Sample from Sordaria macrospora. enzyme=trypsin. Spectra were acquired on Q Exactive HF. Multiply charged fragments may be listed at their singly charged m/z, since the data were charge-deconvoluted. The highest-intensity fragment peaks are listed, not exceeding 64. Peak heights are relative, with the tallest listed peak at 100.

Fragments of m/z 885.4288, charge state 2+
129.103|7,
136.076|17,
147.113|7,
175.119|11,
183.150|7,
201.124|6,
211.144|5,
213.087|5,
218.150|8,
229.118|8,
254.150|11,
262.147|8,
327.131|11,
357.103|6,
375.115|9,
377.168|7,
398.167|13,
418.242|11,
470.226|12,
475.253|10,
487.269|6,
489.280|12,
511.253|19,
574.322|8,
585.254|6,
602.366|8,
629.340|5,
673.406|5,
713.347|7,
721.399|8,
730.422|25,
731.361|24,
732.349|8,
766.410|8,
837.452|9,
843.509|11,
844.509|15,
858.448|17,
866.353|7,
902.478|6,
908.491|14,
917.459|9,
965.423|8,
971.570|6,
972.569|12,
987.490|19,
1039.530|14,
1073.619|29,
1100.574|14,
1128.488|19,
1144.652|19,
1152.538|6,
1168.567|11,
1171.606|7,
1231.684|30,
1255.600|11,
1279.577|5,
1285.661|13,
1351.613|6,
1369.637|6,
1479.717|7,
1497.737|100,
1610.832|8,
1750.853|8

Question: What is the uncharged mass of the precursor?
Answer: 1768.843 Da, calculated as (m/z − 1.00728) × 2.

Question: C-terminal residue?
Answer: Arginine (R)

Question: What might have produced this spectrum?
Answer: VETANSEMAASLDYLR (prob. 99%)

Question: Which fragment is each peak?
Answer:
175.119 y1
766.410 y6
837.452 y7
908.491 y8
1039.530 y9
1168.567 y10
1255.600 y11
1369.637 y12
229.118 b2
585.254 b6-NH3
201.124 a2
136.076 immonium Y

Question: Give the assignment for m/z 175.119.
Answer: mz=175.119; ion=y1; description=the last residue (R), charge 1+

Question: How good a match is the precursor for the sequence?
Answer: By calculation the m/z is 885.4224, which means an error of +7.3 ppm.

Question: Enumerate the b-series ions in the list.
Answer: b2.